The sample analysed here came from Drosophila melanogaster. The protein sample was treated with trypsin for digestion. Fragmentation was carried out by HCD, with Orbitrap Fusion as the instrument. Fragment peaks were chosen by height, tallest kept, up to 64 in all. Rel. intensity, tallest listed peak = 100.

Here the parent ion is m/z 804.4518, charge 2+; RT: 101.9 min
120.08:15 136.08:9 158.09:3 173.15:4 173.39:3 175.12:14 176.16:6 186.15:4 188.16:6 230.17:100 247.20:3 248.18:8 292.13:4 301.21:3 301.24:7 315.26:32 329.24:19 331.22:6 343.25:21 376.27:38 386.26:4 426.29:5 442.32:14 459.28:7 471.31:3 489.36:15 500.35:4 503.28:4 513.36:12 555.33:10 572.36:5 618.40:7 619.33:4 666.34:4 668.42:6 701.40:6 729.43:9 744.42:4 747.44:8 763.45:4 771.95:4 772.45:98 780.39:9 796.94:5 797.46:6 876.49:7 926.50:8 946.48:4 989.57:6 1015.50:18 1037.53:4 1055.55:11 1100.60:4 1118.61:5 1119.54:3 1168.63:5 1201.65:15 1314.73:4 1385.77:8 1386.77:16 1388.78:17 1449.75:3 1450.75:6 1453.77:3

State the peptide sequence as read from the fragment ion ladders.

A precursor at m/z 804.4518 with charge 2+ means a neutral mass of 1606.889 Da.

y series, reading in from the C-terminus, initial value water plus a proton (19.018):
y1 376.27: +357.25 = K(+229.16)
y2 489.36: +113.09 = L/I
y3 618.40: +129.04 = E
y4 747.44: +129.04 = E
y5 876.49: +129.05 = E
y6 989.57: +113.08 = L/I
y7 1118.61: +129.04 = E
Beyond the last y ion, up to the whole peptide (MH+): 489.29 = tentatively L/I + M(+15.99), or P + Y, after taking off the terminal +229.16, order unknown

With a proton (1.007) as the starting point, the b ladder from the N-terminus reads:
b1 343.25: +342.24 = L/I with the terminal +229.16
b3 619.33: +276.08 = tentatively E + M(+15.99), order unknown
b 1119.54: +500.21 = a stretch that the mass alone does not identify
Spacing between the final b ion and MH+ minus water: 470.35 = tentatively K(+229.16) + L/I, order unknown

b 343.25 plus y 1118.61 differs from the neutral mass plus two protons by 147.04 = M(+15.99)

The peptide in the match is [+229.1629]-IM[+15.9949]ELEEELK[+229.1629], at 1606.889 Da by calculation. The mass differences alone cannot distinguish L from I.

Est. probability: 0.99
Assigned peaks: 376.27 [y1] | 489.36 [y2] | 618.40 [y3] | 747.44 [y4] | 876.49 [y5] | 989.57 [y6] | 1118.61 [y7] | 343.25 [b1] | 619.33 [b3] | 1119.54 [b7] | 729.43 [y4-H2O] | 1100.60 [y7-H2O] | 1201.65 [y8-CH4SO] | 426.29 [b2-CH4SO] | 555.33 [b3-CH4SO] | 668.42 [b4-CH4SO] | 797.46 [b5-CH4SO] | 926.50 [b6-CH4SO] | 1055.55 [b7-CH4SO] | 1168.63 [b8-CH4SO] | 315.26 [a1] | 772.45 [precursor-CH4SO^2+] | 230.17 [whole tag]